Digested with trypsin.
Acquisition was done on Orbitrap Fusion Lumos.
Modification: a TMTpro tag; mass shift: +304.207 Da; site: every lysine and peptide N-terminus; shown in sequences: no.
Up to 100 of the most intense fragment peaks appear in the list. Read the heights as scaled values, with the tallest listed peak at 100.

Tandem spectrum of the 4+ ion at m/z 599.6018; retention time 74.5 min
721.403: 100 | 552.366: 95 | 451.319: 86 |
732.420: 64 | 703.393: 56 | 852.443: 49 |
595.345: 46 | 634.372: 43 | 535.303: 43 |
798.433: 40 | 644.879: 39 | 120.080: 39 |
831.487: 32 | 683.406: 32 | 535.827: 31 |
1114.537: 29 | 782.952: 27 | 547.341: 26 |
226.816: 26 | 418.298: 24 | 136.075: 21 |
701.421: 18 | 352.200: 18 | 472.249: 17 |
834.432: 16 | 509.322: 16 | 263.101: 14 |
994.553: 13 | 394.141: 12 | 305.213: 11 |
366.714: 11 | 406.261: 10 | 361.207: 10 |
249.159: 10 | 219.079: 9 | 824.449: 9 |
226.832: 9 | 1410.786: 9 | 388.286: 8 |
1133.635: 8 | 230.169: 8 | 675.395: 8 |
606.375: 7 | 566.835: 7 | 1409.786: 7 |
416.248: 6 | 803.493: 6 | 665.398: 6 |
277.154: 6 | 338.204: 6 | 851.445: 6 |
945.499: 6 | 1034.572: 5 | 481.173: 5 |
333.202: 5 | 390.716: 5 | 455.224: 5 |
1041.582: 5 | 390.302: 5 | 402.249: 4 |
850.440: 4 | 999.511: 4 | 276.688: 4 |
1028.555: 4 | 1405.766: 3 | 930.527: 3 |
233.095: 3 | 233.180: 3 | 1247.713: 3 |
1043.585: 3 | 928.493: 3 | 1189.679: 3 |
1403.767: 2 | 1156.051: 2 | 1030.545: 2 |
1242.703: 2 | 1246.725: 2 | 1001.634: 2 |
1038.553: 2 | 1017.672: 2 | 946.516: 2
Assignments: y4 472.249 | y6(2+) +KL 509.322 | y7(2+) +D 566.835 | y8 +G 1189.679 | y8(2+) 595.345 | y9(2+) +V 644.879 | y10(2+) +L 701.421 | y11(2+) +Y 782.952 | b1 +I 418.298 | b2 +E 547.341 | b3 +Q 675.395 | b4 +G 732.420 | b5 +V 831.487 | b6 +Y 994.553 | y4-17 455.224 | a1 390.302 | a5 803.493 | Y immonium 136.075 | cleaved tag 305.213
Interpretation: IEQGVYLVGDKLPAER 99%
Modified residues: only the fixed ones | Calculated monoisotopic mass: 2394.3768 Da | Precursor mass error: +0.5 ppm | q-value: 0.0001 | Order taken from the database: K11-L12, P13-R16